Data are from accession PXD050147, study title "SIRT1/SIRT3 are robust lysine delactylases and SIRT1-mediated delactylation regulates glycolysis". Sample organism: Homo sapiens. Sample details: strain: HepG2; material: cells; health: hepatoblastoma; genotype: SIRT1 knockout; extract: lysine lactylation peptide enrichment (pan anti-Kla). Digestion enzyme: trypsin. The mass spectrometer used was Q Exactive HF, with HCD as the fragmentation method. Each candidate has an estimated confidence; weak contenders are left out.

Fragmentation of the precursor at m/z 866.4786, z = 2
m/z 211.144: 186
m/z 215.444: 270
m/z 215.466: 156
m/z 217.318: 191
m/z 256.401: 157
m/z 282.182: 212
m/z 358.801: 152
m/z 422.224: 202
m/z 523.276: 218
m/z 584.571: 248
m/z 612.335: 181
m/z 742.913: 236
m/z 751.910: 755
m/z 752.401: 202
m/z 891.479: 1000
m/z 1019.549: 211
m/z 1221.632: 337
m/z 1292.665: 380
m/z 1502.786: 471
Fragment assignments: 211.144 = internal PL, 282.182 = internal PLA, 422.224 = y4, 523.276 = y5, 612.335 = internal PLATTQ, 742.913 = y14-H2O++, 751.910 = y14++, 891.479 = y8, 1019.549 = y9, 1221.632 = y11, 1292.665 = y12, 1502.786 = y14
First choice: TKPLATTQPAK[+72.0211]TSTSK
Confidence: 0.35
Other candidates: nothing close
Precursor neutral mass: 1730.943 Da